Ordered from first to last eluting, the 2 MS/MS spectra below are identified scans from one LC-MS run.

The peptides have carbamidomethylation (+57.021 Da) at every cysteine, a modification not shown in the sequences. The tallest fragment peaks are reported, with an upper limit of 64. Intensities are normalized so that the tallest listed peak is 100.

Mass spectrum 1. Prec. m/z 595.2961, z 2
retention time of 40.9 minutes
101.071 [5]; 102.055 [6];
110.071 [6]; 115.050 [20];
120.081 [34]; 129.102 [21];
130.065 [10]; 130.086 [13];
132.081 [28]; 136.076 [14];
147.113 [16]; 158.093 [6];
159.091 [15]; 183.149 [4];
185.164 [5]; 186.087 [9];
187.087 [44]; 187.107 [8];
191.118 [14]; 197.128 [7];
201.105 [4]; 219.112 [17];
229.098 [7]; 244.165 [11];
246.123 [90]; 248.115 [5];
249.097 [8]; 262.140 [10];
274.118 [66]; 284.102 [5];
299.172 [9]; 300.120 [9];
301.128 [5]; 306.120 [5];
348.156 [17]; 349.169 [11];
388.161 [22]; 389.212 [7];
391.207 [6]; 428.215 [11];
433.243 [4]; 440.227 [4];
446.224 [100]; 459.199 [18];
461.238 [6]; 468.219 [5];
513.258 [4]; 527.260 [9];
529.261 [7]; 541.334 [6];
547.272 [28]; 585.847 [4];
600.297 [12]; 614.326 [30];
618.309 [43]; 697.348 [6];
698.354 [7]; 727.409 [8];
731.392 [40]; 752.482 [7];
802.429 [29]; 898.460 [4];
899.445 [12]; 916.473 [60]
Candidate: SWNALATPSDK
How sure: near certain, 99%
Lower-ranked matches: none in contention
Modifications: none
Theoretical neutral mass: 1188.5775 Da
Protein: Cytoplasmic aconitate hydratase (ACO1, P21399)
Residues the ladder does not order: S1-W2
Matched peaks:
- y1-H2O+, 129.102
- y1-NH3+, 130.086
- y1+, 147.113
- internal NA-CO, 158.093
- immonium W, 159.091
- internal NA, 186.087
- a2+, 246.123
- y2+, 262.140
- b2+, 274.118
- internal NAL, 299.172
- internal PSD, 300.120
- internal WN, 301.128
- y3+, 349.169
- b3+, 388.161
- y4-H2O+, 428.215
- y4+, 446.224
- b4+, 459.199
- y5-H2O+, 529.261
- y5+, 547.272
- y6-H2O+, 600.297
- y6+, 618.309
- y7+, 731.392
- y8+, 802.429
- y9-H2O+, 898.460
- y9-NH3+, 899.445
- y9+, 916.473

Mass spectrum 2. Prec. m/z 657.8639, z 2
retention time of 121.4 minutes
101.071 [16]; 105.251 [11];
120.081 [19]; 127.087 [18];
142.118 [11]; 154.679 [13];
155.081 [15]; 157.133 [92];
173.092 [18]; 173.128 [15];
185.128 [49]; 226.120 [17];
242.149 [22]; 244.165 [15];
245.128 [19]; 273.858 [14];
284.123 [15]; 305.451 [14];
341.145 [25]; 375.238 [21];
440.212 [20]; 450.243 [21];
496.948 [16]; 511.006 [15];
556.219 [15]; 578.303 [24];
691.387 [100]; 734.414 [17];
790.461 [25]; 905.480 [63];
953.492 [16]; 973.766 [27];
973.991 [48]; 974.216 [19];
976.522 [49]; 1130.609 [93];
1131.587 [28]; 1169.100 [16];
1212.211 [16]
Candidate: AIGPADVIQRQF
How sure: near certain, 99%
Lower-ranked matches: none in contention
Modifications: none
Theoretical neutral mass: 1313.7092 Da
Protein: Probable imidazolonepropionase (AMDHD1, Q96NU7)
Residues the ladder does not order: A1-I2, R10-F12
Matched peaks:
- immonium Q, 101.071
- immonium F, 120.081
- internal GP-CO, 127.087
- internal GP, 155.081
- a2+, 157.133
- b2+, 185.128
- internal GPA, 226.120
- b3+, 242.149
- internal PAD, 284.123
- internal GPAD, 341.145
- y3+, 450.243
- y4+, 578.303
- y5+, 691.387
- y6+, 790.461
- y7+, 905.480
- y8+, 976.522
- y10+, 1130.609

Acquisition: Derived from Homo sapiens. Sample details: method: Q Exactive, LC-MS/MS. Fragmented using HCD.